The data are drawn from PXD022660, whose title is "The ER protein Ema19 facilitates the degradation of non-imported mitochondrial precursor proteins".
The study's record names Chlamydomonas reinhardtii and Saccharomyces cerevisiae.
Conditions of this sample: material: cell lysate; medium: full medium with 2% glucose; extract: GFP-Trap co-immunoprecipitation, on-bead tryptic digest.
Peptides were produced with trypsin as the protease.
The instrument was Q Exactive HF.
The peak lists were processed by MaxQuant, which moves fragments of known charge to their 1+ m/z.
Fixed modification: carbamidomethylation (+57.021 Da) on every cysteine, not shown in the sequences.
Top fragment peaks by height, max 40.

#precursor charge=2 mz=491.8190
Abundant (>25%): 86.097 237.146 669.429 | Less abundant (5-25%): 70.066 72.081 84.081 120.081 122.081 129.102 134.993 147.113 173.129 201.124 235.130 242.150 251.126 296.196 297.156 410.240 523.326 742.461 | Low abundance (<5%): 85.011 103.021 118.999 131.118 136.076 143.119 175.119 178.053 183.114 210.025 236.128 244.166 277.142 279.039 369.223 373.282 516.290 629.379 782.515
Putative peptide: LSIPAQLLK, confident
Matched intensity: 65%
Bond coverage: 4 of 8
Order taken from the database: L1-S2, P4-Q6
Ions assigned: 70.07 -> imm(P), 84.08 -> imm(K-NH3), 86.10 -> imm(L/I), 129.10 -> y(1)-H2O, 147.11 -> y(1), 173.13 -> a(2), 183.11 -> b(2)-H2O, 201.12 -> b(2), 242.15 -> int QL, 296.20 -> b(3)-H2O, 297.16 -> int PAQ, 373.28 -> y(3), 410.24 -> int IPAQ, 523.33 -> int PAQLL, 669.43 -> y(6), 782.52 -> y(7)